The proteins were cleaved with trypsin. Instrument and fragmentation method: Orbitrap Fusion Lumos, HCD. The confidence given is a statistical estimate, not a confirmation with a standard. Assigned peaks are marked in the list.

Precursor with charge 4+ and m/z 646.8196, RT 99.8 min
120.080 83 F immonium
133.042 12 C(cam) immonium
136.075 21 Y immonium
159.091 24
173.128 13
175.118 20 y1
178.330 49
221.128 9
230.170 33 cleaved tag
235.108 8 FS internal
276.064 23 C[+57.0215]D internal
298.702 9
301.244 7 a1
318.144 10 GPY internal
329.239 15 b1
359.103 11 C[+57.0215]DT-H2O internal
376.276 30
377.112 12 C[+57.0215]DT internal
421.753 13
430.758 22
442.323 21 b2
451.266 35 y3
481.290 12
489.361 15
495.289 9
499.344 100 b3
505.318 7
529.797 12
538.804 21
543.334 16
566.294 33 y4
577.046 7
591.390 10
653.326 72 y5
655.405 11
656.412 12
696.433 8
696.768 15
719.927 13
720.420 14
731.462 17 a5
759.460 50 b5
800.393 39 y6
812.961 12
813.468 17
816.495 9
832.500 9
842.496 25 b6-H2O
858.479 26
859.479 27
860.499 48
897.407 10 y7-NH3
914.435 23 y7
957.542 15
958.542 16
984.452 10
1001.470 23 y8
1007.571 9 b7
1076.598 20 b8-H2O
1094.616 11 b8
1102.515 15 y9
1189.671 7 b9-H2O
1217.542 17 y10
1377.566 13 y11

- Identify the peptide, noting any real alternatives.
  [+229.1629]-VLGPYTFSIC[+57.0215]DTSNFSDYIR
Reliability: 0.99

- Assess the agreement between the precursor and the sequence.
  Since the calculated m/z is 646.8202, the error works out to -1.0 ppm.

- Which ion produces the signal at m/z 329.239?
  m/z 329.239 is assigned as b1, that is, the first residue (V), charge 1+.

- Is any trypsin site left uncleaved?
  No missed cleavages.

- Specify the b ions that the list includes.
  b1, b2, b3, b5, b7 and b8.